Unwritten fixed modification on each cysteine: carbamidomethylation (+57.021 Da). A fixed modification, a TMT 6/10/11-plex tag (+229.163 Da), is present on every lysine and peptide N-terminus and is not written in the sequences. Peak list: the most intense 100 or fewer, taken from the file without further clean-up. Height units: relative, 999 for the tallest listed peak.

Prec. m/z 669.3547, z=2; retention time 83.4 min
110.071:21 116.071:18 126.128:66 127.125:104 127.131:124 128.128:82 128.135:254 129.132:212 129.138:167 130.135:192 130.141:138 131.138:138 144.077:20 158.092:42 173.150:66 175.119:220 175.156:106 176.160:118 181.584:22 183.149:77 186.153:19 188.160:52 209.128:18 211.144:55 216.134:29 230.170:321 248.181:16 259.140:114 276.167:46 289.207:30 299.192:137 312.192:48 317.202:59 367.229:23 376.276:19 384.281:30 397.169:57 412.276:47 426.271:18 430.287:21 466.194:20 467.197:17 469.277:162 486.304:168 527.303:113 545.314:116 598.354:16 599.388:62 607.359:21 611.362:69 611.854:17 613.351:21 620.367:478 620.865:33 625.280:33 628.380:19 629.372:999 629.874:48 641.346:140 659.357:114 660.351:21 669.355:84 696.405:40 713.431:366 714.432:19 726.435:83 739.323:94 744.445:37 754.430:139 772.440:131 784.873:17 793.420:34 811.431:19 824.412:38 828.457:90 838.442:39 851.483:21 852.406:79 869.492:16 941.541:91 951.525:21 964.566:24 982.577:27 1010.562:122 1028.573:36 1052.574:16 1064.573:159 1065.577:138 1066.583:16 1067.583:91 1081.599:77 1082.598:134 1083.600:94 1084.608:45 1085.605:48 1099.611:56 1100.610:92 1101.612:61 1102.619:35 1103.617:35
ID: S(ph)IDNLPITR (confidence 99%)
Mods: phosphorylation on S1; Calculated monoisotopic mass: 1336.6955 Da; Mass error: -0.5 ppm; Matched intensity: 53%; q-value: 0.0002; From protein: Uncharacterized protein PF3D7_1225600 (PF3D7_1225600, Q8I5G1); Measured neutral mass: 1336.695 Da; Order not shown by the fragments: P6-I7
Peak assignments:
mz,ion
126.128,reporter
127.125,reporter
127.131,reporter
128.128,reporter
128.135,reporter
129.132,reporter
129.138,reporter
130.135,reporter
130.141,reporter
131.138,reporter
158.092,y1-NH3
175.119,y1
230.170,tag ion
259.140,y2-NH3
276.167,y2
312.192,internal PIT
397.169,b1
412.276,b2-H3PO4
469.277,y4-NH3
486.304,y4
527.303,b3-H3PO4
599.388,y5
620.367,parent-H3PO4++
620.865,parent-H3PO4++ M+1
625.280,b3
641.346,b4-H3PO4
660.351,parent-H2O++
669.355,parent++
696.405,y6-NH3
713.431,y6
714.432,y6 M+1
739.323,b4
754.430,b5-H3PO4
811.431,y7-NH3
824.412,a5
828.457,y7
851.483,b6-H3PO4
852.406,b5
941.541,y8
964.566,b7-H3PO4

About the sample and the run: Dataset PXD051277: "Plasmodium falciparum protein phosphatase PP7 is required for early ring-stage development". Sample species: Plasmodium falciparum 3D7. The sample was digested using trypsin. Which instrument and fragmentation? Orbitrap Eclipse and HCD.